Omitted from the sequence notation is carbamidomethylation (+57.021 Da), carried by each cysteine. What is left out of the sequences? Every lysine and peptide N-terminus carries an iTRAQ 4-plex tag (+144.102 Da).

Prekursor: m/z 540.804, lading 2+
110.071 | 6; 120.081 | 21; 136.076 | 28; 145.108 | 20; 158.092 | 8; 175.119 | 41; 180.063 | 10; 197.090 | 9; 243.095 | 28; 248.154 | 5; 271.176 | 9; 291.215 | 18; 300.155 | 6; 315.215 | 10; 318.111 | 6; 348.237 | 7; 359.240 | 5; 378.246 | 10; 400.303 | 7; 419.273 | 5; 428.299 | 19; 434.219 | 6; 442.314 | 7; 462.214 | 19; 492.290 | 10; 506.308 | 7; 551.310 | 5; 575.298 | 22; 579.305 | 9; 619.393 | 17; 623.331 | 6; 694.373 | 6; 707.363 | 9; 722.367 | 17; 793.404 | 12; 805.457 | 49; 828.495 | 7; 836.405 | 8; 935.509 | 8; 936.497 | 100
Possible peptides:
1) MGELFALR, probability 99%
Formula: C46[13C]3H81N12[15N]O12S | Theoretical neutral mass: 1079.5919 Da | Explained intensity: 45% | Cleavages seen: 6 of 7 | Taxon: Mus musculus | Stretches of unproven order: G2-E3
What each peak is: 805.457: y7 | 175.119: y1 | 575.298: b4 | 120.081: immonium F | 145.108: intact tag | 462.214: b3 | 722.367: b5 | 619.393: y5 | 793.404: b6 | 271.176: y2-17 | 158.092: y1-17 | 506.308: y4 | 694.373: a5 | 300.155: internal GEL | 434.219: a3 | 248.154: a1 | 359.240: y3

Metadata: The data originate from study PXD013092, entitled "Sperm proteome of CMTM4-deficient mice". The sample was sourced from Mus musculus. Recorded for this sample: material: sperm; itraq mix: Cmtm4 knockout and wild type. Protein digestion was performed with trypsin. Analysis was carried out on Q Exactive.